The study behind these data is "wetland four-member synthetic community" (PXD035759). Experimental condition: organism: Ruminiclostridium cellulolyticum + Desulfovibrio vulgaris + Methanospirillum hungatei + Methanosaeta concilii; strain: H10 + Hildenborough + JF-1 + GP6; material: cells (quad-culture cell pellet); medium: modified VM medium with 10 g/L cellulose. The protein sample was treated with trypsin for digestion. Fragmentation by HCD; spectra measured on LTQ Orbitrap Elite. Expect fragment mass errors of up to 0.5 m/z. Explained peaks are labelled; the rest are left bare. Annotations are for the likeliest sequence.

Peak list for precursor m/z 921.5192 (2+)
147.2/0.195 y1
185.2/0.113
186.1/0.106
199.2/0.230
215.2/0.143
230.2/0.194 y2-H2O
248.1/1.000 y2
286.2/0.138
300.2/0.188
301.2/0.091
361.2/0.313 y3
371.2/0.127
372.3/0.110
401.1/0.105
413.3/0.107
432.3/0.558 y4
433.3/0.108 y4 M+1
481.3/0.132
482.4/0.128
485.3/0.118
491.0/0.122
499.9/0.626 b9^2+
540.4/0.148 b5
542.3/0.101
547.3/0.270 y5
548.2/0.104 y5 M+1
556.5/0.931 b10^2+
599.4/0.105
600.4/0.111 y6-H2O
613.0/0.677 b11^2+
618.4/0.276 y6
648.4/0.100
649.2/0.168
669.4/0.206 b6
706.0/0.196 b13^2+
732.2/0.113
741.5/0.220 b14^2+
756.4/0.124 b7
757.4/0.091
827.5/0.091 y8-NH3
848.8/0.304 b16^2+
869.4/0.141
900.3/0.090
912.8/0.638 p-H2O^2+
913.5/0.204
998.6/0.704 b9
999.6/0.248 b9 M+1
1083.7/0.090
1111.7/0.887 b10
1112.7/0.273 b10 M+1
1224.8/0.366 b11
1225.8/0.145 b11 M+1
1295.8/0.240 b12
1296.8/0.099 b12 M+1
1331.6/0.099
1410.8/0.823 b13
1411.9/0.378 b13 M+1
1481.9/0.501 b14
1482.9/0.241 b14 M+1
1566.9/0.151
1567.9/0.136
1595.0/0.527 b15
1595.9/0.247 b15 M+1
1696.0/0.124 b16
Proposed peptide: RAQAIESLELIADAITK (very strong, 99%)
Calculated mass: 1841.0258 Da
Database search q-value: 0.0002
From protein: Transcriptional regulator, MarR family (Ccel_1609, B8I2G8)
Taxon: Ruminiclostridium cellulolyticum
Precursor neutral mass: 1841.024 Da